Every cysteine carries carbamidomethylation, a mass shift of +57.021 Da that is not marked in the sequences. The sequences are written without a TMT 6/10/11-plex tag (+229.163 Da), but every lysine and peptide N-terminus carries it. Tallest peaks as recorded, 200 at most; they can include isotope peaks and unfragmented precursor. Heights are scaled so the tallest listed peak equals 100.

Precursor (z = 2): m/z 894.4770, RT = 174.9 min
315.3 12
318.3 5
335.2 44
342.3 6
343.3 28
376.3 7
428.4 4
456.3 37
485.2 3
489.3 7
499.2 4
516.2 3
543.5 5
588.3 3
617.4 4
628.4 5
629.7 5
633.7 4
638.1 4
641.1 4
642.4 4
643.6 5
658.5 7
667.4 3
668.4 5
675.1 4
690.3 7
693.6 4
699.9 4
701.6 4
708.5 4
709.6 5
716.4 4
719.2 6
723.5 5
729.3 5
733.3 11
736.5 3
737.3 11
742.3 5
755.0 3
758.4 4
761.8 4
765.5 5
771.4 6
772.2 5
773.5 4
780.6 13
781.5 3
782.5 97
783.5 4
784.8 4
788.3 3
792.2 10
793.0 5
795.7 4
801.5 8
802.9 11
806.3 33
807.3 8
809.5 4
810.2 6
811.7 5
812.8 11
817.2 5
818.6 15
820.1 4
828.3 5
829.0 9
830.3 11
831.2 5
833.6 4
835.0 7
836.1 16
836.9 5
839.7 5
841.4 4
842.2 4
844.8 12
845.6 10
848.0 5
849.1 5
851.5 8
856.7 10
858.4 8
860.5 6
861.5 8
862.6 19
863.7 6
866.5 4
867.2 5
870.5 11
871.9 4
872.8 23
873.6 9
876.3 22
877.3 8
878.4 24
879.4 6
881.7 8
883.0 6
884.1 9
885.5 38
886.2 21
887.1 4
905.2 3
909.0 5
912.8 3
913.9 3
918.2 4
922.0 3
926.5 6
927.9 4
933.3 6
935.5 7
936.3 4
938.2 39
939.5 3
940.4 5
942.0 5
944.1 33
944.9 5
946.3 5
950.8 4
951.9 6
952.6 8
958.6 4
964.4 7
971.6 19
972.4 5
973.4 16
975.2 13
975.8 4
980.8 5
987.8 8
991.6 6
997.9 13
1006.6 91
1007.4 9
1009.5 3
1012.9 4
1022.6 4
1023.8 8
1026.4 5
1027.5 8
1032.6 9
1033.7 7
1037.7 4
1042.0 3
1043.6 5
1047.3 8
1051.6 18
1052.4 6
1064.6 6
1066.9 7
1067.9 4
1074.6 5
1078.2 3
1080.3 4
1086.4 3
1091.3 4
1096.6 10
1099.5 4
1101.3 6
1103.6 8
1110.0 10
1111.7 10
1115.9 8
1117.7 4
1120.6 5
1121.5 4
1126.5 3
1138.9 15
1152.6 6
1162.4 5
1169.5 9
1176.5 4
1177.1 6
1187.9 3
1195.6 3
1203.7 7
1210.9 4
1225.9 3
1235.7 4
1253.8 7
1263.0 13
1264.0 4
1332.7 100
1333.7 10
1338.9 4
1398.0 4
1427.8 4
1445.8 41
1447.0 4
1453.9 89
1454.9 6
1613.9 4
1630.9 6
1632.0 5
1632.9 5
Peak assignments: a1 at 315.3, y2 at 335.2, b1 at 343.3, a2 at 428.4, b2 at 456.3, b4 at 667.4, y6 at 737.3, b5-NH3 at 765.5, b5 at 782.5, b5 isotope at 783.5, b6-NH3 at 878.4, b6-NH3 isotope at 879.4, p-H2O 2+ at 885.5, b7 at 952.6, y9 at 1006.6, y9 isotope at 1007.4, b8 at 1051.6, y10-H2O at 1103.6, b9 at 1138.9, y11 at 1235.7, y12 at 1332.7, y12 isotope at 1333.7, b11 at 1338.9, y13-H2O at 1427.8, y13 at 1445.8, y13 isotope at 1447.0, b12 at 1453.9, b12 isotope at 1454.9, b13 at 1613.9
Likeliest peptide: ILPNDIGVSSLDCR - 99%
Chemical formula: C73[13C]4H131N20[15N]O25S | Theoretical neutral mass: 1786.9450 Da | Precursor error: -3.1 ppm | Intensity explained: 38% | Bonds covered: 11 of 13 | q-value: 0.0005

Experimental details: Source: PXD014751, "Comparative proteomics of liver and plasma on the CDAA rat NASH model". Organism of origin: Rattus norvegicus. Experimental condition: strain: Han Wistar (RjHan:WI); time: 12 weeks on diet; diet: CDAA and CSAA animals mixed in one TMT plex. The enzyme used for digestion was trypsin. The fragmentation method was CID, and the measurements were made on Orbitrap Fusion Lumos. Expect fragment mass errors of up to 0.5 m/z.